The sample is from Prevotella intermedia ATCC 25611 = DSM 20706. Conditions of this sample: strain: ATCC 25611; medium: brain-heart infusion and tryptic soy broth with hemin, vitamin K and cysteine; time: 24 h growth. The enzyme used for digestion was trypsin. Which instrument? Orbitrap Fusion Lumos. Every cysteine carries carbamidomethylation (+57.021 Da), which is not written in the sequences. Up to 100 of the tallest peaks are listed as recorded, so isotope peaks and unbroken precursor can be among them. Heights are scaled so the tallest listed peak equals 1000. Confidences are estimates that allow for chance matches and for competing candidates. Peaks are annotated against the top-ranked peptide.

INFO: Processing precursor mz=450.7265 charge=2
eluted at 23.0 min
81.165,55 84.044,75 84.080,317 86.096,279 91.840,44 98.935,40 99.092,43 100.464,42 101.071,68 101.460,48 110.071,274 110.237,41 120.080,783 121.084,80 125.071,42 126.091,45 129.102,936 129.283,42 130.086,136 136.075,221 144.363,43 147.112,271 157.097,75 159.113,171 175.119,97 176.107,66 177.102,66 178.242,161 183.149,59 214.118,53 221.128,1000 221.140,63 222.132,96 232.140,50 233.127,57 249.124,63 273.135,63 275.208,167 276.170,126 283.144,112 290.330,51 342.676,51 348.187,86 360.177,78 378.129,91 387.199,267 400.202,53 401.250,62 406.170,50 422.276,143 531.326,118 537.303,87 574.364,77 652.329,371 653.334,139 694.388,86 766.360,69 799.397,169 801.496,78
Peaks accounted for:
y1	147.112
y2	275.208
y3	422.276
y4	537.303
y5	652.329
y6	799.397
y6++	400.202
b2	249.124
y1-H2O	129.102
y1-NH3	130.086
a2	221.128
int(FDD)	378.129
K-NH3 immonium	84.080
F immonium	120.080
F immonium 13C	121.084
a2 13C	222.132
y5 13C	653.334
Hits:
1. TFDDFKK, probability 99%
PTMs: none; Monoisotopic mass: 899.4389 Da; Intensity explained: 57%; Cleavages seen: 6 of 6; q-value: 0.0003; Observed mass: 899.438 Da; Order taken from the database: none